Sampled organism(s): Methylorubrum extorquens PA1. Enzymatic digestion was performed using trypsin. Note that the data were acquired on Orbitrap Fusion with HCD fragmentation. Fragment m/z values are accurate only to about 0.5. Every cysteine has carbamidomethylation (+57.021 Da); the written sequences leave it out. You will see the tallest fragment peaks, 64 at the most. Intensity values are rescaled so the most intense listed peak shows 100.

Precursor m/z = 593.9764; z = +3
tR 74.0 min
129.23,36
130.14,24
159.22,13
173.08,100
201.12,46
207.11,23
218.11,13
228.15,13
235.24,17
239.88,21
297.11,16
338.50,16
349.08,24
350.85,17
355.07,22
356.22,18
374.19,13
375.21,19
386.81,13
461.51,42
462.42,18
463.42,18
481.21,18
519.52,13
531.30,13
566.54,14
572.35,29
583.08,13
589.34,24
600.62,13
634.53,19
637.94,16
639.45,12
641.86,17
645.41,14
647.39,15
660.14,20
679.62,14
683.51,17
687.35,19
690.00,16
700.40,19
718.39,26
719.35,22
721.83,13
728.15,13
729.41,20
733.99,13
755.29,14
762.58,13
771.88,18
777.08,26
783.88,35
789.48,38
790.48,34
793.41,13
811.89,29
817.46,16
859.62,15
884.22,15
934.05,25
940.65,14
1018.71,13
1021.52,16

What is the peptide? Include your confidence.
AYNLSLSELAEQSGVAK - 0.99

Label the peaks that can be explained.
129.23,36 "y1-H2O+"
130.14,24 "n/a"
159.22,13 "y3++"
173.08,100 "n/a"
201.12,46 "y2-NH3+"
207.11,23 "a2+"
218.11,13 "y2+"
228.15,13 "n/a"
235.24,17 "n/a"
239.88,21 "n/a"
297.11,16 "n/a"
338.50,16 "n/a"
349.08,24 "b3+"
350.85,17 "n/a"
355.07,22 "n/a"
356.22,18 "n/a"
374.19,13 "y4+"
375.21,19 "n/a"
386.81,13 "n/a"
461.51,42 "y5+"
462.42,18 "y5+ 13C"
463.42,18 "n/a"
481.21,18 "n/a"
519.52,13 "n/a"
531.30,13 "b5-H2O+"
566.54,14 "n/a"
572.35,29 "y6-NH3+"
583.08,13 "n/a"
589.34,24 "y6+"
600.62,13 "n/a"
634.53,19 "n/a"
637.94,16 "n/a"
639.45,12 "n/a"
641.86,17 "n/a"
645.41,14 "n/a"
647.39,15 "n/a"
660.14,20 "n/a"
679.62,14 "n/a"
683.51,17 "n/a"
687.35,19 "n/a"
690.00,16 "n/a"
700.40,19 "y7-H2O+"
718.39,26 "y7+"
719.35,22 "n/a"
721.83,13 "n/a"
728.15,13 "n/a"
729.41,20 "n/a"
733.99,13 "n/a"
755.29,14 "n/a"
762.58,13 "n/a"
771.88,18 "n/a"
777.08,26 "n/a"
783.88,35 "n/a"
789.48,38 "y8+"
790.48,34 "n/a"
793.41,13 "n/a"
811.89,29 "n/a"
817.46,16 "b16++"
859.62,15 "n/a"
884.22,15 "n/a"
934.05,25 "n/a"
940.65,14 "n/a"
1018.71,13 "n/a"
1021.52,16 "n/a"

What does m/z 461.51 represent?
The identity of the m/z 461.51 peak is y5+: the last 5 residues (SGVAK), charge 1+.

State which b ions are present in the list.
b3 and b16.

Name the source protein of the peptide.
Helix-turn-helix transcriptional regulator (BK022_13645, A0A1S1P4R0), residues 37 to 53.